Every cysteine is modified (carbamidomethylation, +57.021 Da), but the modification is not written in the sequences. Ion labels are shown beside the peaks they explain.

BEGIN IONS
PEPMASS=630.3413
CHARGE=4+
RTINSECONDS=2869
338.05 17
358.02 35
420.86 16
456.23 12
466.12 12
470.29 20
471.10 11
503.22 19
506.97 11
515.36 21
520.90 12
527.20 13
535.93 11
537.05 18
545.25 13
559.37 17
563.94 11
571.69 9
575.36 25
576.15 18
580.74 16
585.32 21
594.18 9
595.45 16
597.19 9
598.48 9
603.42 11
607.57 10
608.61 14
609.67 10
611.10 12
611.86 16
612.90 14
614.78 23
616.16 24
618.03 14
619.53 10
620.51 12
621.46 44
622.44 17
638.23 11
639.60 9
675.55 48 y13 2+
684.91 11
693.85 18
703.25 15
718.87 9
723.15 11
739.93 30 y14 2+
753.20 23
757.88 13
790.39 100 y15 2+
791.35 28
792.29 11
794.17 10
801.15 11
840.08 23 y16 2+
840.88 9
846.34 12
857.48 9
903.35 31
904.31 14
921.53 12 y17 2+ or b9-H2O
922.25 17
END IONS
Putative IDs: {"KAPVPALYVTEAEVHAPASQSQPK": "very high, 98%"}
Mods: none | Molecular formula: C113H180N30O35 | Theoretical neutral mass: 2517.3227 Da | Cleavages seen: 4 of 23 | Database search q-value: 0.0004 | Observed mass: 2517.336 Da

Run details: Proteins were digested with trypsin. Peptides were fragmented with CID. Low-resolution MS/MS; allow 0.5 m/z on fragment masses.